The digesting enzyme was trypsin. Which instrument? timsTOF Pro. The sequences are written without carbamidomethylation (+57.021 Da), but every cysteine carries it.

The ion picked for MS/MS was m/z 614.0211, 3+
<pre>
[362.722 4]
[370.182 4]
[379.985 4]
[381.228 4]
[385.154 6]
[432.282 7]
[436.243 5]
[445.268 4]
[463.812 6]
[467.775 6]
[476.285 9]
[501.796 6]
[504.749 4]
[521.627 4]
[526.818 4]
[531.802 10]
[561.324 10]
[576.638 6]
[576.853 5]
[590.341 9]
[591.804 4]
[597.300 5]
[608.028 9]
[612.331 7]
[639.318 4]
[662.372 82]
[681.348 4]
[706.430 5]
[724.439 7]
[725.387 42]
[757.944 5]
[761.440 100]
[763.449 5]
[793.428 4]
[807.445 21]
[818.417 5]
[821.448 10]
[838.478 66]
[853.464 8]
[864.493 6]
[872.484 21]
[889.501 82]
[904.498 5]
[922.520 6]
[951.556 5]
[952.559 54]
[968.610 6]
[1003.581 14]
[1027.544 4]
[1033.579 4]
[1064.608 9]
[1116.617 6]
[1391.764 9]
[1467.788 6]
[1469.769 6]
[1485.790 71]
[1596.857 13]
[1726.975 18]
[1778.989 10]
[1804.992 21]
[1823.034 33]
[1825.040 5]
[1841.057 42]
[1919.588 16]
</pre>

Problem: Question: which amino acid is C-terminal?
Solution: Lysine, symbol K.

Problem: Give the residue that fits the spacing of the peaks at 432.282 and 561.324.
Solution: The gap amounts to 129.042; the matching residue is glutamate (E) at residue mass 129.043.

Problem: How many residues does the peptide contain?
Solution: The peptide is 17 residues long.

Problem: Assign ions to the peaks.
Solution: [(432.28, "y4"), (561.32, "y5"), (662.37, "y6"), (761.44, "y7"), (381.23, "y7^2+"), (889.50, "y8"), (501.80, "y9^2+"), (1116.62, "y10"), (1485.79, "y14"), (807.45, "y15^2+"), (1726.98, "y16"), (724.44, "b7"), (362.72, "b7^2+"), (838.48, "b8"), (951.56, "b9"), (476.29, "b9^2+"), (436.24, "y8-18^2+"), (1467.79, "y14-18"), (1596.86, "y15-17"), (706.43, "b7-18"), (821.45, "b8-17"), (467.78, "b9-17^2+"), (531.80, "b10-17^2+"), (1391.76, "b13-17"), (597.30, "internal PGNTNL")]

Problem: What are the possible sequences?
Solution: LIKPGNTNLQVTEALTK (confidence 0.99)

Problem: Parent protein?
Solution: DNA-binding protein, 42 kDa (L916_17666, W2I4Q7), residues 177 to 193; number of other genes with the same peptide: 1.

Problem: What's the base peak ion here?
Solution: m/z 761.440 is identified as y7, representing the last 7 residues (VTEALTK), charge 1+.

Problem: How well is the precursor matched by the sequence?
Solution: The calculated value is m/z 614.0228, and the resulting error is -2.8 ppm.

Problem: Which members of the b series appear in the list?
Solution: b7, b8 and b9.